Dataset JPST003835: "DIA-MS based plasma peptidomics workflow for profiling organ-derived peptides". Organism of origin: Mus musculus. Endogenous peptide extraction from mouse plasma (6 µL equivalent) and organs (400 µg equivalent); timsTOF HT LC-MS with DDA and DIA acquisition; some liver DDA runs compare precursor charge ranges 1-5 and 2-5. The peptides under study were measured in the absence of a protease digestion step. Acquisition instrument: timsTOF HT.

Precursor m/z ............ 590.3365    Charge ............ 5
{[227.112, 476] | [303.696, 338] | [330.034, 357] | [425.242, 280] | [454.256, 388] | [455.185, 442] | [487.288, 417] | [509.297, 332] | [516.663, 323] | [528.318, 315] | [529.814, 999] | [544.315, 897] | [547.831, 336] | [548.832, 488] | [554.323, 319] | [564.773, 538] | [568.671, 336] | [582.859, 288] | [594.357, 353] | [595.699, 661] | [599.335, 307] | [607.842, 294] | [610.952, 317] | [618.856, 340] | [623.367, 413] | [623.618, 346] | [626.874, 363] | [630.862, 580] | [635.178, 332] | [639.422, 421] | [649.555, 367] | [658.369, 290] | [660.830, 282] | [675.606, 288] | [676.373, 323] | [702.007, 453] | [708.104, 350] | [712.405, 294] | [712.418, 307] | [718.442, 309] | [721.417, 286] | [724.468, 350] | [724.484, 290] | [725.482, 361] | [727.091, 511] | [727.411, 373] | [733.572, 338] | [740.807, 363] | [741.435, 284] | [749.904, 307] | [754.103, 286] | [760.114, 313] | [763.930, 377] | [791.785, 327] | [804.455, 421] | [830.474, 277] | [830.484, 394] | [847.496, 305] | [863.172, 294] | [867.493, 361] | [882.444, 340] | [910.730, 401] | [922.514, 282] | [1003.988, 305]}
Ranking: {"ARHLKLFGYQPTIYYPKRPNKPLF": "uncertain"}
Measured neutral mass: 2946.646 Da
Explained peaks: 548.832 is y9²⁺, 867.493 is y14²⁺, 303.696 is b5²⁺, 607.842 is b10²⁺, 509.297 is b13³⁺, 487.288 is y4-NH3, 922.514 is y15-H2O²⁺, 599.335 is b10-NH3²⁺